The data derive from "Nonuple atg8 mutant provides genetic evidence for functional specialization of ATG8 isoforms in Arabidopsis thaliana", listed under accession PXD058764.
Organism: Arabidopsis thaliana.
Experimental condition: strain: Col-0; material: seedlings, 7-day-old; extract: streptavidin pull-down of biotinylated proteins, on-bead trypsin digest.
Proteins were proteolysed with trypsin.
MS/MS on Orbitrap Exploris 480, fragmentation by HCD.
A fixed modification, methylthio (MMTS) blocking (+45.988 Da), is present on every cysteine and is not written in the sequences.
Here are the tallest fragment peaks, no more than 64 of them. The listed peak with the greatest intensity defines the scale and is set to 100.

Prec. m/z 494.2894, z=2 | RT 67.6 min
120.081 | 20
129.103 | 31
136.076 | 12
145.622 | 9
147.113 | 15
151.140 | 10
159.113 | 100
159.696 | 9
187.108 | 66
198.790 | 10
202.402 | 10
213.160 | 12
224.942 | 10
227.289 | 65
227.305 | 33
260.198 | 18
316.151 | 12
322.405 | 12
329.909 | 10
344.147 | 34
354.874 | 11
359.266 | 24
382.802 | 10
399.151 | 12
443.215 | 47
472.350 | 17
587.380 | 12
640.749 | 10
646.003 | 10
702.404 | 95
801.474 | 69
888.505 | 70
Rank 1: VSVN[+0.9840]DLVIK
Certainty: favoured, 70%
Could also be: VSVN[+0.9840]DIVIK - outside chance, 25%
Leucine and isoleucine cannot be told apart here.
Observed mass: 986.564 Da
Marked peaks (best match): 129.103 (y1-H2O), 147.113 (y1), 159.113 (a2), 187.108 (b2), 213.160 (int(LV)), 260.198 (y2), 344.147 (int(N[+0.9840]DL)), 359.266 (y3), 443.215 (int(VN[+0.9840]DL)), 472.350 (y4), 587.380 (y5), 702.404 (y6), 801.474 (y7), 888.505 (y8)